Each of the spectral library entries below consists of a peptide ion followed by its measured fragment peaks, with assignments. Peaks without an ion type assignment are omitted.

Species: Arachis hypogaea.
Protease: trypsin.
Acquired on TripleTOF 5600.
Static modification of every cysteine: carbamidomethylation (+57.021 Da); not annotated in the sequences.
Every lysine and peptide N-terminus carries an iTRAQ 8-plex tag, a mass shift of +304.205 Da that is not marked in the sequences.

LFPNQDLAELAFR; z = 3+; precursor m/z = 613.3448
```
> mz = 158.094 | height = 0.10 | annotation = y(1)-NH3+
> mz = 175.122 | height = 0.27 | annotation = y(1)+
> mz = 201.090 | height = 0.10 | annotation = AE internal
> mz = 212.106 | height = 0.22 | annotation = PN internal
> mz = 305.169 | height = 0.11 | annotation = y(2)-NH3+
> mz = 305.212 | height = 0.18 | annotation = cleaved tag
> mz = 322.191 | height = 0.09 | annotation = y(2)+
> mz = 376.198 | height = 0.07 | annotation = y(3)-NH3+
> mz = 393.226 | height = 0.11 | annotation = y(3)+
> mz = 418.297 | height = 1.00 | annotation = b(1)+
> mz = 455.190 | height = 0.09 | annotation = PNQD internal
> mz = 506.313 | height = 0.32 | annotation = y(4)+
> mz = 537.373 | height = 0.20 | annotation = a(2)+
> mz = 565.365 | height = 0.63 | annotation = b(2)+
> mz = 635.356 | height = 0.21 | annotation = y(5)+
> mz = 706.380 | height = 0.27 | annotation = y(6)+
> mz = 819.466 | height = 0.08 | annotation = y(7)+
> mz = 934.507 | height = 0.12 | annotation = y(8)+
> mz = 1062.565 | height = 0.06 | annotation = y(9)+
```
Confidence in the match: 99%

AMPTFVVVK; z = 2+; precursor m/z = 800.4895
```
> mz = 305.214 | height = 0.54 | annotation = cleaved tag
> mz = 348.251 | height = 0.18 | annotation = a(1)+
> mz = 376.255 | height = 0.95 | annotation = b(1)+
> mz = 451.313 | height = 1.00 | annotation = y(1)+
> mz = 479.303 | height = 0.18 | annotation = a(2)+
> mz = 507.295 | height = 0.30 | annotation = b(2)+
> mz = 687.382 | height = 0.19 | annotation = b(4)-H2O+
> mz = 834.450 | height = 0.18 | annotation = b(5)-H2O+
> mz = 852.465 | height = 0.24 | annotation = b(5)+
> mz = 951.548 | height = 0.19 | annotation = b(6)+
> mz = 1093.674 | height = 0.28 | annotation = y(7)+
```
Confidence in the match: 95%

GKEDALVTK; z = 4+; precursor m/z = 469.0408
```
> mz = 305.210 | height = 0.69 | annotation = cleaved tag
> mz = 362.233 | height = 0.20 | annotation = b(1)+
> mz = 451.319 | height = 0.89 | annotation = y(1)+
> mz = 462.296 | height = 0.09 | annotation = b(3)++
> mz = 552.370 | height = 0.69 | annotation = y(2)+
> mz = 611.855 | height = 0.14 | annotation = b(6)++
> mz = 794.524 | height = 0.08 | annotation = b(2)+
> mz = 1038.604 | height = 1.00 | annotation = b(4)+
> mz = 1109.636 | height = 0.80 | annotation = b(5)+
```
Confidence in the match: 99%

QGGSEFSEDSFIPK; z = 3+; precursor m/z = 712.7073
```
> mz = 433.268 | height = 0.29 | annotation = b(1)+
> mz = 451.317 | height = 0.55 | annotation = y(1)+
> mz = 462.297 | height = 0.05 | annotation = a(2)+
> mz = 490.301 | height = 0.09 | annotation = b(2)+
> mz = 548.369 | height = 1.00 | annotation = y(2)+
> mz = 634.344 | height = 0.09 | annotation = b(4)+
> mz = 661.456 | height = 0.08 | annotation = y(3)+
> mz = 735.388 | height = 0.08 | annotation = a(5)+
> mz = 763.398 | height = 0.25 | annotation = b(5)+
> mz = 979.464 | height = 0.11 | annotation = b(7)-H2O+
> mz = 997.503 | height = 0.07 | annotation = b(7)+
> mz = 1126.527 | height = 0.07 | annotation = b(8)+
> mz = 1241.549 | height = 0.08 | annotation = b(9)+
> mz = 1310.574 | height = 0.09 | annotation = b(10)-H2O+
> mz = 1328.611 | height = 0.09 | annotation = b(10)+
> mz = 1475.650 | height = 0.07 | annotation = b(11)+
```
Confidence in the match: 99%